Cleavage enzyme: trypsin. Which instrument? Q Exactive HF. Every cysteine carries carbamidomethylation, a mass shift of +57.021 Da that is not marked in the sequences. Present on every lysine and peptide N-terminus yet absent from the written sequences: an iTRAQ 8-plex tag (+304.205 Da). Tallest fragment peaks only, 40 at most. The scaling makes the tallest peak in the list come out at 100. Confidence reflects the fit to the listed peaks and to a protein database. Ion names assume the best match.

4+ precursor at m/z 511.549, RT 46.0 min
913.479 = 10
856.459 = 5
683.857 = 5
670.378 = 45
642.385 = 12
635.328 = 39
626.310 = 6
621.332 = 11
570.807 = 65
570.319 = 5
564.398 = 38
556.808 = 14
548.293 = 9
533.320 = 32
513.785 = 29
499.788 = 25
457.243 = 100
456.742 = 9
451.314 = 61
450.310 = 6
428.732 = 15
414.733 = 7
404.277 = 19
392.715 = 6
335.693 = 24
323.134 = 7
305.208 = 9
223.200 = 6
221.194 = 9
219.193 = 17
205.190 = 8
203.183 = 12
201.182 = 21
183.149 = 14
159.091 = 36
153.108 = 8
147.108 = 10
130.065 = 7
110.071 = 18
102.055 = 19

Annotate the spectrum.
y1	451.314
y2	564.398
b1	404.277
b2	533.320
b3	670.378
b3++	335.693
b4	856.459
b4++	428.732
b5	913.479
b5++	457.243
b6++	513.785
b7++	570.807
b8++	635.328
b9++	683.857
a3	642.385
imm. E	102.055
imm. H	110.071
imm. W	159.091

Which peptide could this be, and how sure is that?
VEHWGLNEPLLK
Reliability: 99%

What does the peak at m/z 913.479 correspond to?
mz=913.479; ion=b5; description=the first 5 residues (VEHWG), charge 1+

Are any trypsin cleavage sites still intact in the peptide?
Missed sites: 0.

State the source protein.
Ig-like domain-containing protein (LOC102189356, A0A8C2P7S0), residues 271 to 282 (other genes whose proteins hold it: 2).

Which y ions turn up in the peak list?
y1 and y2.